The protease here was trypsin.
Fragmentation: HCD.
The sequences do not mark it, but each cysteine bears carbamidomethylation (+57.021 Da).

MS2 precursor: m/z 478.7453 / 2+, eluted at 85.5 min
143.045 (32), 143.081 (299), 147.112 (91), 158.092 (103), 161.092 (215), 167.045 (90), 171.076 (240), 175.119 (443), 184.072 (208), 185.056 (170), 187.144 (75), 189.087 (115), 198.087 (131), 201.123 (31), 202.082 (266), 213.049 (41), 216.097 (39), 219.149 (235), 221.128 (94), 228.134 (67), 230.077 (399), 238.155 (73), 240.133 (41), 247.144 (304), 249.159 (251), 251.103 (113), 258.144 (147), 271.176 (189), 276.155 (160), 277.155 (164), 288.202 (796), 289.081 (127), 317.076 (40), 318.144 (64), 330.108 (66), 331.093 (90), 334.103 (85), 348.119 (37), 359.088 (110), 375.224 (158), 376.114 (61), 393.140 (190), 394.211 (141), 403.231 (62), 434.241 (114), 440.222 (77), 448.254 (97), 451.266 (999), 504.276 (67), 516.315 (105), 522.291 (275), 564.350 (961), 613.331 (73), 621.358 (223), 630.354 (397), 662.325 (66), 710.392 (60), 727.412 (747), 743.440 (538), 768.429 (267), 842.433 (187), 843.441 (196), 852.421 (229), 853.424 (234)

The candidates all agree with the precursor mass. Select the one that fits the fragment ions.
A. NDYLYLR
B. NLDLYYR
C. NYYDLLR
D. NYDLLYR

A, sequence NDYLYLR.

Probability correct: 99%
Assigned peaks: y1 (175.119); y2 (288.202); y3 (451.266); y4 (564.350); y5 (727.412); y6 (842.433); b2 (230.077); b3 (393.140); y1-17 (158.092); y2-17 (271.176); y3-17 (434.241); y5-17 (710.392); b2-17 (213.049); b3-17 (376.114); a2 (202.082); internal YL-28 (249.159); internal YL (277.155); y6 13C (843.441)
Probably co-isolated: STFVFVEK (2+), giving y1 (147.112); b2 (189.087); y2 (276.155); y3 (375.224); y4 (522.291); y5 (621.358); y6 (768.429)